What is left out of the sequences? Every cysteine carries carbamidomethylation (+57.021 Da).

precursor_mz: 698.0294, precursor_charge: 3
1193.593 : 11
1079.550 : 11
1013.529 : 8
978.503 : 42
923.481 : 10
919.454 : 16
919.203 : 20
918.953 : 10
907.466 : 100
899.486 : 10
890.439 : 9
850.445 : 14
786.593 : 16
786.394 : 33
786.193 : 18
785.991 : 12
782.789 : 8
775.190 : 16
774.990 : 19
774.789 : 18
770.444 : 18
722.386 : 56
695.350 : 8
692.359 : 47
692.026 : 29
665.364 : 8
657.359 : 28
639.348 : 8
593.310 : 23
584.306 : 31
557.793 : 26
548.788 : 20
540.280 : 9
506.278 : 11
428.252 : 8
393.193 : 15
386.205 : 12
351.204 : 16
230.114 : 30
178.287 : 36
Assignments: y_3 at 351.204 | y_6 at 665.364 | y_7 at 722.386 | y_8 at 850.445 | y_9 at 907.466 | y_10 at 978.503 | y_11 at 1079.550 | y_11^2 at 540.280 | y_12 at 1193.593 | b_2 at 230.114 | b_4 at 386.205 | b_7 at 657.359 | b_8 at 770.444 | b_9 at 899.486 | b_10 at 1013.529 | y_9-17 at 890.439 | y_19-17^2 at 923.481 | b_7-18 at 639.348 | precursor-18^3 at 692.026 | precursor-17^3 at 692.359
Candidate sequences:
1. TQGVTAVIENTAGQGSNLGFK: high, 99%
PTMs: none; Chemical formula: C89H146N26O32; Error: +3.2 ppm; Cleavages seen: 12 of 20; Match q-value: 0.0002; Species: Escherichia coli; Observed mass: 2091.066 Da; Stretches of unproven order: T1-Q2, G3-V4, T5-V7, S16-L18, G19-K21

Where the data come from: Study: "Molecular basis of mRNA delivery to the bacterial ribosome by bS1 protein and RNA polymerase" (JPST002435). Species of origin: Escherichia coli. The sample: fraction: peptide SEC fraction 9. Peptides were generated by digestion with trypsin. Instrument = Orbitrap Fusion Lumos; fragmentation = HCD.